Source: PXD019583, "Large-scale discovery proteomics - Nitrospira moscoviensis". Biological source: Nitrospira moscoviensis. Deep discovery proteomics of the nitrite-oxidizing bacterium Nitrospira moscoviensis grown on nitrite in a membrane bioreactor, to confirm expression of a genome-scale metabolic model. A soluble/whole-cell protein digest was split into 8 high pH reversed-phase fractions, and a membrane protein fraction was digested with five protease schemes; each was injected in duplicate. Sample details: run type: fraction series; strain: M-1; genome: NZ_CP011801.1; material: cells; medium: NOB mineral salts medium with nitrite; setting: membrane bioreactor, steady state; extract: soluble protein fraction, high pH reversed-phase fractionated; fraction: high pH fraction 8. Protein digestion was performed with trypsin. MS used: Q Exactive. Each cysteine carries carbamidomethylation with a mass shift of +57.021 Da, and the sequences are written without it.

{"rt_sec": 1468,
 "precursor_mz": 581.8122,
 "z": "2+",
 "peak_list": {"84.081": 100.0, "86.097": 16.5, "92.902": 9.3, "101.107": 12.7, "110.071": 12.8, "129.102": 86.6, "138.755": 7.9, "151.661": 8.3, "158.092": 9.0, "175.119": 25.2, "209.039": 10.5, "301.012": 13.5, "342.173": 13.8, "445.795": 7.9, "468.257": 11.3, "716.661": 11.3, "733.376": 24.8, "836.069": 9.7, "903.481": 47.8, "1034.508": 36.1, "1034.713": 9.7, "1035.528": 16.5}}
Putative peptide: KMGLSTEQIR
Conf.: 0.90
Mods: none
Mass error: -6.7 ppm
Matched intensity: 47%
Protein match: Negative regulator of genetic competence ClpC/MecB (clpC, A0A0K2GD33)
Neutral mass: 1161.610 Da
Fragment annotation:
84.081,Imm-K-NH3
86.097,Imm-L/I
101.107,a1
158.092,y1-NH3
175.119,y1
733.376,y6
903.481,y8